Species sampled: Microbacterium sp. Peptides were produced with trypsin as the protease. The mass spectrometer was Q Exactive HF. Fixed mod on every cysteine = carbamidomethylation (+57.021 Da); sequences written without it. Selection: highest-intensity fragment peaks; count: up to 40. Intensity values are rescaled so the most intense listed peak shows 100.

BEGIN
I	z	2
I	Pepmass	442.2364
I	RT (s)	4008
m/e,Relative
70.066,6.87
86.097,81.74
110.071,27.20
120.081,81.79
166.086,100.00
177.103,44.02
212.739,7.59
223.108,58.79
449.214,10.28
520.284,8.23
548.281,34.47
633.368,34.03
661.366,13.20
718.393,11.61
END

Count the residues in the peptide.
The peptide has 7 residues.

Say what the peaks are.
166.086 (y1 +F), 223.108 (y2 +G), 449.214 (b3 +YRE), 548.281 (b4 +V), 661.366 (b5 +I), 718.393 (b6 +G), 633.368 (a5), 86.097 (imm(L/I)), 120.081 (imm(F))

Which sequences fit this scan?
1. YREVIGF (near certain, 99%)

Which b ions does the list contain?
b3, b4, b5 and b6.

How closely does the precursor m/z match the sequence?
Error in ppm: -1.9 (calculated m/z 442.2373).